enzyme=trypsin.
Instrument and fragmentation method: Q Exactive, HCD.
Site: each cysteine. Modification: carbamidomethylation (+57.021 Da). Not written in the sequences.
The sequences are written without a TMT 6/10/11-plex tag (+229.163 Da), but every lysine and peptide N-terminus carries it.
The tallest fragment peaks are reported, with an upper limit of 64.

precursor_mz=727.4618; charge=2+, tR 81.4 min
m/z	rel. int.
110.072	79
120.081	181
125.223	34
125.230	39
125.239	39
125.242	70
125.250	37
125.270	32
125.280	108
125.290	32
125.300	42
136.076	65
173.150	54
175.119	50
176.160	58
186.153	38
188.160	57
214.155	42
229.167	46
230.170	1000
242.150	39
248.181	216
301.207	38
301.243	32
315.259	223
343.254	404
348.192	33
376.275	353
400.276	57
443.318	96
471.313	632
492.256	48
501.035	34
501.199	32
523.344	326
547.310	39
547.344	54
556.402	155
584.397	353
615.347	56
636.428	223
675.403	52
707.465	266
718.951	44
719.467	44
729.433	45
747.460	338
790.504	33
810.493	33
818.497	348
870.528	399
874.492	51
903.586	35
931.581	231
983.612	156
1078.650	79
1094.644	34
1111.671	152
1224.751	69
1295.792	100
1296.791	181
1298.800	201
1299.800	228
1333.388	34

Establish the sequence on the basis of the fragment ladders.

From precursor m/z 727.4618 and charge 2+, the neutral mass comes to 1452.909 Da.

y series, C-terminal residue first, counted from water plus a proton (19.018):
y1 376.275: +357.257 = K(+229.16)
y2 523.344: +147.069 = F
y3 636.428: +113.084 = L/I
y4 707.465: +71.037 = A
y5 870.528: +163.063 = Y
y6 983.612: +113.084 = L/I
y7 1111.671: +128.059 = Q
Beyond the last y ion, up to the whole peptide (MH+): 342.25 = L/I with the terminal +229.16

Starting from a proton (1.007), the b series reads from the N-terminus:
b1 343.254: +342.247 = L/I with the terminal +229.16
b2 471.313: +128.059 = Q
b3 584.397: +113.084 = L/I
b4 747.460: +163.063 = Y
b5 818.497: +71.037 = A
b6 931.581: +113.084 = L/I
b7 1078.650: +147.069 = F
From: last b ion; to: whole peptide (MH+ - H2O); difference: 357.26 = K(+229.16)

Record: peptide LQIYALFK, matched; mass 1452.911 Da, calculated. The mass differences alone cannot distinguish L from I.

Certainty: 0.99
Peaks accounted for: [(376.275, "y1"), (523.344, "y2"), (636.428, "y3"), (707.465, "y4"), (870.528, "y5"), (983.612, "y6"), (1111.671, "y7"), (343.254, "b1"), (471.313, "b2"), (584.397, "b3"), (747.460, "b4"), (818.497, "b5"), (931.581, "b6"), (1078.650, "b7"), (1094.644, "y7-NH3"), (315.259, "a1"), (443.318, "a2"), (556.402, "a3"), (719.467, "a4"), (790.504, "a5"), (903.586, "a6"), (718.951, "parent-NH3²⁺"), (214.155, "internal QI-CO"), (242.150, "internal QI"), (348.192, "internal IYA"), (120.081, "imm F"), (136.076, "imm Y"), (230.170, "tag ion")]